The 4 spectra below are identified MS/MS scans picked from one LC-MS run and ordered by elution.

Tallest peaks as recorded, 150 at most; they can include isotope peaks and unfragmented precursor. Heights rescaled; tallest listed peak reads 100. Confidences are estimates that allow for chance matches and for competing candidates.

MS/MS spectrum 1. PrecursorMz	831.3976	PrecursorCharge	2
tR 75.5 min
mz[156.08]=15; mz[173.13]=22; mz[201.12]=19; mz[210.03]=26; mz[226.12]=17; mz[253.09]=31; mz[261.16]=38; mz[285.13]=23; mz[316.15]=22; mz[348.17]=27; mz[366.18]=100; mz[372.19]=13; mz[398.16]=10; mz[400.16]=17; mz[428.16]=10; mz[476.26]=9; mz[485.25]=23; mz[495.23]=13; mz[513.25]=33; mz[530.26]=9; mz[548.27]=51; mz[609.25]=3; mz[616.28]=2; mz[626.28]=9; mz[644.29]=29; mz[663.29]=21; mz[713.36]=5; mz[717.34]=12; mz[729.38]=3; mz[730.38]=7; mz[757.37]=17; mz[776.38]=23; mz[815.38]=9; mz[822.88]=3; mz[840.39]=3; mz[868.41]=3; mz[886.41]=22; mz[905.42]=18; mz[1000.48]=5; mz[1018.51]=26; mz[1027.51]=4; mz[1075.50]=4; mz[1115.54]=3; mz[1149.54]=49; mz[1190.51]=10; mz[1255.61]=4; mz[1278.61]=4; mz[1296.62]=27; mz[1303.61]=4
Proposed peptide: IDHFMLELDGTENK
Probability correct: 0.99
Precursor mass error: +2.4 ppm; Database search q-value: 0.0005; Order taken from the database: I1-D2, G10-E12, N13-K14
Ion assignments:
366.18  b3
548.27  y5
1149.54  y10
261.16  y2
513.25  b4
253.09  int(DH)
644.29  b5
348.17  b3-H2O
1296.62  y11
1018.51  y9
285.13  int(HF)
485.25  a4
776.38  y7
886.41  b7
663.29  y6
201.12  a2
905.42  y8
757.37  b6
400.16  int(DHF)
495.23  b4-H2O
372.19  y3-H2O
717.34  y12²⁺
626.28  b5-H2O
530.26  y5-H2O
1278.61  y11-H2O
868.41  b7-H2O
822.88  precursor-NH3²⁺

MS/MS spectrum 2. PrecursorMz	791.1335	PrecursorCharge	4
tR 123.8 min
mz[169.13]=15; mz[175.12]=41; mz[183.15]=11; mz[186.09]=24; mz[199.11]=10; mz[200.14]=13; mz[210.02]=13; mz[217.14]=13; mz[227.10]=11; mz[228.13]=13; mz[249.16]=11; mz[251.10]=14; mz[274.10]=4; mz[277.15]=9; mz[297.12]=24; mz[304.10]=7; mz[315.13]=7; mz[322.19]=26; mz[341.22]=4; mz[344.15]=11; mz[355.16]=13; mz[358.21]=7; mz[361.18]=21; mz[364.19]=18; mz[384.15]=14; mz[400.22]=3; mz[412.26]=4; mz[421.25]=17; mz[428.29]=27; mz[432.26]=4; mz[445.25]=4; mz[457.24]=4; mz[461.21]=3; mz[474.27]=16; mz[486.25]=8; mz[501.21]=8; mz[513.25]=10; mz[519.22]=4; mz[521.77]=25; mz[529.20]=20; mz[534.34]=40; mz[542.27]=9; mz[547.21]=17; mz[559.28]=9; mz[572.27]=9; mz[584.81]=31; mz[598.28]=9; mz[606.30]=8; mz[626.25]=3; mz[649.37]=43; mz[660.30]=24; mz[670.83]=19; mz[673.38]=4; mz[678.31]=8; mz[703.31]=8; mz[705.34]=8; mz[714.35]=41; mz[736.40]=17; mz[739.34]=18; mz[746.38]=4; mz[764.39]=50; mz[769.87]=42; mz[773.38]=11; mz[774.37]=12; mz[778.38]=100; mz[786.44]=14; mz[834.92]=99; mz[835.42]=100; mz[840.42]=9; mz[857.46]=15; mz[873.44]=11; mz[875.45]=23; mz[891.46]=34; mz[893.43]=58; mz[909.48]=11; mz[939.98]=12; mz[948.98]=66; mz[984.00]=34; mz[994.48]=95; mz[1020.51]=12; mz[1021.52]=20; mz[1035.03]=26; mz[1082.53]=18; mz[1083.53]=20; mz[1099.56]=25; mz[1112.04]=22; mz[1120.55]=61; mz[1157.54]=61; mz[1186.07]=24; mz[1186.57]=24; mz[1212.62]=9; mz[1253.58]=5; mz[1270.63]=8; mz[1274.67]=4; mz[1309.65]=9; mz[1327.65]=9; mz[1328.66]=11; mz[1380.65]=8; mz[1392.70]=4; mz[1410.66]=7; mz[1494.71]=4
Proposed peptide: EGQSYLLMGDTANLIQSGDRFEYVLGER
Probability correct: 0.99
Precursor mass error: -2.7 ppm; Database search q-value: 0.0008; Order taken from the database: E1-Q3, S4-L6, G9-T11, A12-N13, G18-D19, R20-E22, Y23-V24, G26-E27
Ion assignments:
835.42  y14²⁺ iso1
778.38  y13²⁺
834.92  y14²⁺
1120.55  y20²⁺
769.87  y13-NH3²⁺
175.12  y1
714.35  y12²⁺
891.46  y15²⁺
984.00  y17²⁺
584.81  y9²⁺
297.12  b3-H2O
186.09  int(GQ)
660.30  b6-H2O
1186.57  y21²⁺ iso1
1186.07  y21²⁺
1112.04  y20-NH3²⁺
361.18  y3
1083.53  y19-NH3²⁺
670.83  y11²⁺
364.19  int(SYL)
736.40  y6
547.21  b5-H2O
474.27  y4
384.15  b4-H2O
251.10  int(SY)
228.13  int(NL)
200.14  int(NL-CO)
939.98  y16-NH3²⁺
774.37  b7-NH3
773.38  b7-H2O
344.15  y3-NH3
249.16  int(YL-CO)
277.15  int(YL)
705.34  y12-H2O²⁺
678.31  b6
1410.66  y12-NH3
304.10  int(MGD)
315.13  b3
457.24  y4-NH3
274.10  int(GDT)
341.22  int(NLI)
412.26  int(ANLI)
400.22  int(TANL)

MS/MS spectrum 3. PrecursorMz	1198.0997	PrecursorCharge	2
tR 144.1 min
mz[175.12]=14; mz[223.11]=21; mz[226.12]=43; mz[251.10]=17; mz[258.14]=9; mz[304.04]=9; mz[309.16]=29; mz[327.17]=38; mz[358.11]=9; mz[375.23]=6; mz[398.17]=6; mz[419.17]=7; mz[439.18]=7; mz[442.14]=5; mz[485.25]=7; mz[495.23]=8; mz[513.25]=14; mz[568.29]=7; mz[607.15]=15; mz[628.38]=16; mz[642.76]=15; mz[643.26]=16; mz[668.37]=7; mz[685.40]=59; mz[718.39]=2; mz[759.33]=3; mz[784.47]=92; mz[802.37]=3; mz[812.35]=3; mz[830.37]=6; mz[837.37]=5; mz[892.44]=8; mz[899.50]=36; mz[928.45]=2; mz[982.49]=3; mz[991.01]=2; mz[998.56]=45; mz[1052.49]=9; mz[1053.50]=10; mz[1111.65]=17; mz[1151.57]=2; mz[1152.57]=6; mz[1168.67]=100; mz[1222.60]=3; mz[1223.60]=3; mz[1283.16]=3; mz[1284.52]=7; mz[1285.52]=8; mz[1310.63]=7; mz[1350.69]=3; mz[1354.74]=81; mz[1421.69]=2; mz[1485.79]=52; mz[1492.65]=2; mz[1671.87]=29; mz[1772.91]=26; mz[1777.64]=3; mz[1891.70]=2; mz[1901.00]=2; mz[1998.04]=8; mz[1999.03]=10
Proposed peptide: SYFPQTWMWGIVDVGPSGLVR
Probability correct: 0.99
Precursor mass error: +0.7 ppm; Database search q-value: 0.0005; Order taken from the database: S1-Y2, P4-Q5, P16-V20
Ion assignments:
1168.67  y12
784.47  y8
1354.74  y13
685.40  y7
1485.79  y14
998.56  y10
226.12  int(PQ)
327.17  int(PQT)
899.50  y9
1671.87  y15
309.16  int(PQT-H2O)
1772.91  y16
223.11  a2
251.10  b2
1111.65  y11
628.38  y6
513.25  int(PQTW)
175.12  y1
1999.03  y18 iso1
258.14  int(SGL)
1998.04  y18
419.17  int(TWM)
668.37  y7-NH3
398.17  b3
830.37  int(PQTWMW)

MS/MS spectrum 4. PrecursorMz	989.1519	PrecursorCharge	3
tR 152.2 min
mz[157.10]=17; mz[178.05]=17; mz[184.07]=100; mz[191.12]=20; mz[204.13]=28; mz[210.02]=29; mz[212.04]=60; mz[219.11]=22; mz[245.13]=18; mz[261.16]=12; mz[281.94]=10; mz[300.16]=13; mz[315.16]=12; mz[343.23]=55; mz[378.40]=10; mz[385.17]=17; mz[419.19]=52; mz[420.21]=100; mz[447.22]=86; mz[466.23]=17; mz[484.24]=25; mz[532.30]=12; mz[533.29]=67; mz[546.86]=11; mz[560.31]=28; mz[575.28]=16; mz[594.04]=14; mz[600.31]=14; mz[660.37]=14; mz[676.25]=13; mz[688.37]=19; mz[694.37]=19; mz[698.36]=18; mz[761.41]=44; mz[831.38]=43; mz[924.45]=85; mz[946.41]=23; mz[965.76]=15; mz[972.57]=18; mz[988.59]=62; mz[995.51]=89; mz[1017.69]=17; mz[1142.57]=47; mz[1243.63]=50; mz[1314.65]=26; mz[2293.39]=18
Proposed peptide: FALDIQPTGEVSEYTATFAYDLLSEGK
Probability correct: 0.99
Precursor mass error: +2.0 ppm; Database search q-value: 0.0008; Order taken from the database: F1-A2, L3-D4, P7-T15, D21-L22, S24-E25, G26-K27
Ion assignments:
420.21  y4
995.51  y9
447.22  b4
924.45  y8
533.29  y5
1243.63  y11
1142.57  y10
761.41  y7
560.31  b5
204.13  y2
1314.65  y12
484.24  int(PTGEV)
219.11  b2
191.12  a2
688.37  b6
385.17  int(PTGE)
660.37  a6
300.16  int(ALD)
315.16  y3-H2O

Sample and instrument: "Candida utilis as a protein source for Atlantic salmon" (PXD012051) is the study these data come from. Species sampled: Salmo salar. Recorded for this sample: material: blood plasma. Protease used: trypsin. Acquisition instrument: Q Exactive.